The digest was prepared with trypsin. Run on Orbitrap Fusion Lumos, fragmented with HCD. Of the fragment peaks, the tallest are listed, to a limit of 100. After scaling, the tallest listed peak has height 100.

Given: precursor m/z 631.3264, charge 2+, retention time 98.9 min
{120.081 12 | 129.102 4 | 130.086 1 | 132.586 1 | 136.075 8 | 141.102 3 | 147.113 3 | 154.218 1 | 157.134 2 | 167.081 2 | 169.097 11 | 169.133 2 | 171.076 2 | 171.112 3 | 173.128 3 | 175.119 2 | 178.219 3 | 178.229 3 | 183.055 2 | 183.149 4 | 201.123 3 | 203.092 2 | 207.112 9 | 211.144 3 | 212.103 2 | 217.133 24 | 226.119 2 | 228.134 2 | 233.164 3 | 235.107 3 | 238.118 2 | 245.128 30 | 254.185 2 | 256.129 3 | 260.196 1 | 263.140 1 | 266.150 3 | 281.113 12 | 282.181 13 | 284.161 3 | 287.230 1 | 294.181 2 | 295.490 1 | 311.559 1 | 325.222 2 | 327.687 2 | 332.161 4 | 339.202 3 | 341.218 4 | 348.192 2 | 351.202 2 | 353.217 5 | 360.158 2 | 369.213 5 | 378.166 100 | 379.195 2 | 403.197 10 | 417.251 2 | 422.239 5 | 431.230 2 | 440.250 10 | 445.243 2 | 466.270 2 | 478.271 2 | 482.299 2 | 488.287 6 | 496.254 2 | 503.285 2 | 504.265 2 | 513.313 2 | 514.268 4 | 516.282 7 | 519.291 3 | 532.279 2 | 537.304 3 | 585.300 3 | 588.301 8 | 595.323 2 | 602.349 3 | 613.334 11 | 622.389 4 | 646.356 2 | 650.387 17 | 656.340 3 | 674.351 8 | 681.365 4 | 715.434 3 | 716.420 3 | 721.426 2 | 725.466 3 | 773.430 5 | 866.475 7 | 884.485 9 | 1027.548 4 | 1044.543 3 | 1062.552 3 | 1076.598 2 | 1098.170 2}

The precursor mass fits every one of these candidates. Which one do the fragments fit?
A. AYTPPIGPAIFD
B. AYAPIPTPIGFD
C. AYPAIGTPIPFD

C = AYPAIGTPIPFD. A count of matched b and y ions gives 3 for A, 6 for B and 10 for C.

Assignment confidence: 99%
Identified fragments: F immonium (120.081) | Y immonium (136.075) | a2 (207.112) | b2 (235.107) | internal-GTP-H2O (238.118) | internal-GTP (256.129) | y2 (281.113) | internal-PAI (282.181) | b3 (332.161) | internal-PAIG (339.202) | y3-H2O (360.158) | internal-IGTP (369.213) | y3 (378.166) | b4 (403.197) | internal-PAIGT (440.250) | internal-YPAI (445.243) | a5 (488.287) | b5 (516.282) | internal-PAIGTP (537.304) | y5 (588.301) | a7 (646.356) | b7-H2O (656.340) | b7 (674.351) | b9-H2O (866.475) | b9 (884.485) | y10 (1027.548)